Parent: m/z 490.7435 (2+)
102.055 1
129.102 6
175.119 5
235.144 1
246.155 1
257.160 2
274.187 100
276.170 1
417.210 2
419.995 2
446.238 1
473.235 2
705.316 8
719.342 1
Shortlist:
* FKSQDEAR | 0.90
Modifications: none | Theoretical neutral mass: 979.4723 Da | Error: +0.1 ppm | Share of listed intensity explained: 13% | Bonds covered: 4 of 7 | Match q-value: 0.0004 | Residues the ladder does not order: S3-E6
Peak assignments: 102.055: imm(E), 175.119: y(1), 246.155: y(2), 276.170: b(2), 417.210: y(7)^2, 705.316: y(6)

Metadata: Experimental condition: organism: Saccharomyces cerevisiae. Enzyme: trypsin. Ion dissociation was performed by HCD.